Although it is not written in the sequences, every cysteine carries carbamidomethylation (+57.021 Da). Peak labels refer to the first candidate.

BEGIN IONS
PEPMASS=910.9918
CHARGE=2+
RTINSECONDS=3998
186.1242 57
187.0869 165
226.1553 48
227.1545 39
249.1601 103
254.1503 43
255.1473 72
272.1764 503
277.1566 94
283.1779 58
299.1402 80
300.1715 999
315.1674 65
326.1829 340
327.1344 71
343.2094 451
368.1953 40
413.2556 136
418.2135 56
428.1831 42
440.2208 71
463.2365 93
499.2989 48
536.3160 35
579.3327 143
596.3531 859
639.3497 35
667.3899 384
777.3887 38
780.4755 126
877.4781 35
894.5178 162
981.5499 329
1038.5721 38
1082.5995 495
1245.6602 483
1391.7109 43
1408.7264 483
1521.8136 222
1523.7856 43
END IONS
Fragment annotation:
- 343.2094: y3
- 499.2989: y5
- 596.3531: y6
- 667.3899: y7
- 780.4755: y8
- 894.5178: y9
- 981.5499: y10
- 1082.5995: y11
- 1245.6602: y12
- 1408.7264: y13
- 1521.8136: y14
- 300.1715: b2
- 413.2556: b3
- 326.1829: y3-NH3
- 1391.7109: y13-NH3
- 272.1764: a2
- 249.1601: internal IY-CO
- 254.1503: internal PGV
- 277.1566: internal IY
- 299.1402: internal YY-CO
- 315.1674: internal SNL
- 327.1344: internal YY
- 428.1831: internal YYT
- 440.2208: internal IYY
- 463.2365: internal WIY
Peptide candidates:
  LWIYYTSNLAPGVPAR, confident, 98%
Mods: none | Monoisotopic mass: 1819.9621 Da | Matched intensity: 88% | Bond coverage: 11 of 15 | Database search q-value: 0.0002 | Precursor neutral mass: 1819.969 Da | Residues the ladder does not order: L1-W2, G12-V13, P14-R16

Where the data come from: Digestion enzyme: trypsin. Acquired on Q Exactive with HCD.